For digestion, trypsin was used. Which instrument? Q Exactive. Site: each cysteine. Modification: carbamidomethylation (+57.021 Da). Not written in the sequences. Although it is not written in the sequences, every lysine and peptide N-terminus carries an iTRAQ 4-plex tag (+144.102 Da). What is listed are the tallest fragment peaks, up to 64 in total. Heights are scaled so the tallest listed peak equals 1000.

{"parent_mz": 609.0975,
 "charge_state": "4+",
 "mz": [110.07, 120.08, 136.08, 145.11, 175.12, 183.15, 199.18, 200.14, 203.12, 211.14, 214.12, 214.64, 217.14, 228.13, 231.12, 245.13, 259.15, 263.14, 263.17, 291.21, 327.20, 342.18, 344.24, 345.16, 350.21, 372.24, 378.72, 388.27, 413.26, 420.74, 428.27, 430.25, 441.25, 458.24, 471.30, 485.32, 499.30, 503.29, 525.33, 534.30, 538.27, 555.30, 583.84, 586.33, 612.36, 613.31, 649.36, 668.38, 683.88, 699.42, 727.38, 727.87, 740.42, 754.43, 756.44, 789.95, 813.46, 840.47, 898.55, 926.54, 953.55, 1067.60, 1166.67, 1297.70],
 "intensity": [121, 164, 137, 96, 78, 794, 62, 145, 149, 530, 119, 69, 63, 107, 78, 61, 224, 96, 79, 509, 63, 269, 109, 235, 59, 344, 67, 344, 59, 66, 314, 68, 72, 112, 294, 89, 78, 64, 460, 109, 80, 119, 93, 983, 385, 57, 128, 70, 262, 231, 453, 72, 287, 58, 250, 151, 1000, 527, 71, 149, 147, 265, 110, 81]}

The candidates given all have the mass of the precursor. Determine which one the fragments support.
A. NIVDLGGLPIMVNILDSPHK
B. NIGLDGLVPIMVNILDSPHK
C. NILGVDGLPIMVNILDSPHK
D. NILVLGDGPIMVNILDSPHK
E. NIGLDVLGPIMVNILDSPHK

Option: A; peptide: NIVDLGGLPIMVNILDSPHK.

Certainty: 99%
Peak identities: 813.46 b7; 586.33 b4; 183.15 internal-LP-28; 211.14 internal-LP; 840.47 y6; 291.21 y1; 525.33 y3; 727.38 y5; 612.36 y4; 372.24 b2; 428.27 y2; 471.30 b3; 342.18 internal-PIM; 1067.60 y8; 756.44 b6; 345.16 internal-MVN; 699.42 b5; 259.15 b1; 203.12 internal-MV-28; 926.54 b8; 953.55 y7; 200.14 internal-NI-28; 649.36 y10^2; 110.07 immonium H; 555.30 internal-PIMVN; 214.12 internal-VN; 458.24 internal-IMVN; 1166.67 y9; 344.24 a2; 534.30 y8^2; 228.13 internal-NI; 145.11 intact tag; 583.84 y9^2; 1297.70 y10; 263.17 y3^2; 231.12 internal-MV; 441.25 internal-PIMV; 898.55 a8; 668.38 internal-PIMVNI; 214.64 y2^2; 420.74 y6^2; 503.29 y12^3; 327.20 internal-VNI; 217.14 internal-IM-28; 245.13 internal-IM; 754.43 y12^2